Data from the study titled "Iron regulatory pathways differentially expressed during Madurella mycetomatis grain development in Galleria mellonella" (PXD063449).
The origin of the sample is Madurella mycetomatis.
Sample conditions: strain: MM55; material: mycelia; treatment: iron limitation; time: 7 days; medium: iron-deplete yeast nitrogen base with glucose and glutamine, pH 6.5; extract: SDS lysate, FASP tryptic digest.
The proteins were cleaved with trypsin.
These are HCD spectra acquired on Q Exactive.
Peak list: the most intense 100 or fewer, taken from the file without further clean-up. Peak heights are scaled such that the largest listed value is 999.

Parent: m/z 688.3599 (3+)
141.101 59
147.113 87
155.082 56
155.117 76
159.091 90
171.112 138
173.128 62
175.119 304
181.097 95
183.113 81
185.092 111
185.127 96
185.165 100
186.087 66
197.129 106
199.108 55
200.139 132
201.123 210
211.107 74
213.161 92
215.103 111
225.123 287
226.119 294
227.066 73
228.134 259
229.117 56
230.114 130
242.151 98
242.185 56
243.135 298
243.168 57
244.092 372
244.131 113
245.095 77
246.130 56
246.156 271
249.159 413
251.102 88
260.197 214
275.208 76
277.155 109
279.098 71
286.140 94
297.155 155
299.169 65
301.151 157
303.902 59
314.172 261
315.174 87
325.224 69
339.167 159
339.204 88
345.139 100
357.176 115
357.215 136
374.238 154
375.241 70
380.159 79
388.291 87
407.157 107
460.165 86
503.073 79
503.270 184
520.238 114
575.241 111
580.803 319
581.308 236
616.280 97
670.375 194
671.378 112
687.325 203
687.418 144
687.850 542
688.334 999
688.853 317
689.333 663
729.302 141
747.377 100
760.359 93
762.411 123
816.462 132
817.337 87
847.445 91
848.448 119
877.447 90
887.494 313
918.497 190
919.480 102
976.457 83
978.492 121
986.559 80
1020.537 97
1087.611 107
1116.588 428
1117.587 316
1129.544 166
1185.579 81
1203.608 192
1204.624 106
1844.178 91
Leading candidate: LYDQLNISPTATQDDIKK, 0.99
Modified residues: none; Formula: C90H147N23O32; Backbone bonds with an ion: 10 of 17; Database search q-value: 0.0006; Species: Madurella mycetomatis; Neutral mass: 2062.058 Da
Fragment annotation: 147.113 y(1); 275.208 y(2); 388.291 y(3); 847.445 y(7); 918.497 y(8); 1116.588 y(10); 1203.608 y(11); 277.155 b(2); 520.238 b(4); 747.377 b(6); 249.159 a(2); 1117.587 y(10) 13C